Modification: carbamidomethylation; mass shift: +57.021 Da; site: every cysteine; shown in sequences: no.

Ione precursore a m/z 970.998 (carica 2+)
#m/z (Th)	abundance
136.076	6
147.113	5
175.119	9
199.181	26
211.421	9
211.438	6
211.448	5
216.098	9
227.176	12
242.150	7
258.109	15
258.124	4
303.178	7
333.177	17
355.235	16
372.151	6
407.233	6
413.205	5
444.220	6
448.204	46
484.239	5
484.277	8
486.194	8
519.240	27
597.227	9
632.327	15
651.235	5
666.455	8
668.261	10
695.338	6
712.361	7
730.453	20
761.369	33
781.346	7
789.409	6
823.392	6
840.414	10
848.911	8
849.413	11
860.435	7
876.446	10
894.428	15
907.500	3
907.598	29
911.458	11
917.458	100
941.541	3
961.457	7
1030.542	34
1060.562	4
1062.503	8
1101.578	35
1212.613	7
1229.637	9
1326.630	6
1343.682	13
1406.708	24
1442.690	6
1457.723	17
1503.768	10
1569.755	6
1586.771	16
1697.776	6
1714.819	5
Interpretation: IIQENNQAIGVELAN(deam)GEK
Chance of being right: 0.99
Mods: deamidation on N15 | Molecular formula: C82H137N23O31 | Share of listed intensity explained: 68% | From protein: prolycopene isomerase (sll0033, Q55455) | Taxon: Synechocystis sp. | Measured neutral mass: 1939.981 Da | Stretches of unproven order: G16-E17
Peak labels: y1 at 147.113 | a2 at 199.181 | b2 at 227.176 | int. IQ at 242.150 | int. QE at 258.109 | y3 at 333.177 | b3 at 355.235 | int. QEN at 372.151 | y4 at 448.204 | b4 at 484.277 | int. QENN at 486.194 | y5 at 519.240 | y6 at 632.327 | b6-NH3 at 695.338 | b6 at 712.361 | y7 at 761.369 | b7-NH3 at 823.392 | b7 at 840.414 | y16-H2O 2+ at 848.911 | y16-H2O 2+ isotope at 849.413 | y8 at 860.435 | b8-NH3 at 894.428 | b8 at 911.458 | y9 at 917.458 | y10 at 1030.542 | y11 at 1101.578 | y12-NH3 at 1212.613 | y12 at 1229.637 | y13 at 1343.682 | y14 at 1457.723 | y15 at 1586.771 | y16 at 1714.819

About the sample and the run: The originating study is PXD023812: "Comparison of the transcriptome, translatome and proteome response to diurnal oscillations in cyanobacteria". The sample comes from Synechocystis sp. PCC 6803 substr. GT-I. The sample: strain: PCC 6803 substrain GT-I; material: cells; medium: BG-11; setting: turbidostat photobioreactor, artificial day-night light regime, 7% CO2. Digestion enzyme: trypsin. Acquired on Q Exactive HF with HCD.